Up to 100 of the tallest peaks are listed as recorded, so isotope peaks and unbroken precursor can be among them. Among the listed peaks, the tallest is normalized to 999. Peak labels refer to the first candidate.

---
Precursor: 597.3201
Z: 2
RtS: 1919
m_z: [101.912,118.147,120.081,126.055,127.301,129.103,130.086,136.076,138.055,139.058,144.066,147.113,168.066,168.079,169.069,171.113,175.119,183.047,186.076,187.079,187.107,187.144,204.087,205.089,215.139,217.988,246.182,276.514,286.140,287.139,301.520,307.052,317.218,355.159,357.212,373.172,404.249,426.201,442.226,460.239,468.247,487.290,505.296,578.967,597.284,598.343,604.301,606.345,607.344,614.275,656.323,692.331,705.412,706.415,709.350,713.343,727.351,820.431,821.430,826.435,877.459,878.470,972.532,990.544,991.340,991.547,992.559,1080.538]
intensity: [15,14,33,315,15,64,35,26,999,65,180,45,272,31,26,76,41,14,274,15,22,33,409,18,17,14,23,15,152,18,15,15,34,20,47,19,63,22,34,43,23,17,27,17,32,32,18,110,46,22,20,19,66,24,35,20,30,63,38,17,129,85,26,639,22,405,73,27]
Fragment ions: 129.10 y1-H2O, 130.09 y1-NH3, 138.06 HexNAc fragment, 139.06 HexNAc fragment isotope, 144.07 HexNAc fragment, 147.11 y1, 168.07 HexNAc-2H2O, 169.07 HexNAc-2H2O isotope, 171.11 b2, 186.08 HexNAc-H2O, 187.08 HexNAc-H2O isotope, 204.09 HexNAc, 205.09 HexNAc isotope, 246.18 y2, 286.14 b3, 317.22 y3, 373.17 GDVT internal, 404.25 y4, 468.25 b5-H2O, 487.29 y5-H2O, 505.30 y5, 606.35 y6, 607.34 y6 isotope, 656.32 b7-H2O, 705.41 y7, 706.42 y7 isotope, 820.43 y8, 821.43 y8 isotope, 826.44 b9-H2O, 877.46 y9, 878.47 y9 isotope, 990.54 Y0, 991.55 Y0 isotope, 992.56 Y0 2nd isotope
Candidate: IGDVTTSAVK with O-linked sugar of composition HexNAc1 (+203.079 Da) (unlocalised)
Confidence: strong, 90%
Other possibilities: none
Neutral mass: 1192.626 Da

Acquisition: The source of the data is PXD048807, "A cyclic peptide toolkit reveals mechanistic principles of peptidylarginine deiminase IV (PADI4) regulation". This sample is of Mus musculus origin. Recorded for this sample: strain: E14 mouse embryonic stem cells; material: cell lysate; genotype: stable expression of human PADI4; extract: cyclic peptide pull-down. The proteins had been digested by trypsin. Peptides were fragmented with HCD and the spectra were recorded on Q Exactive.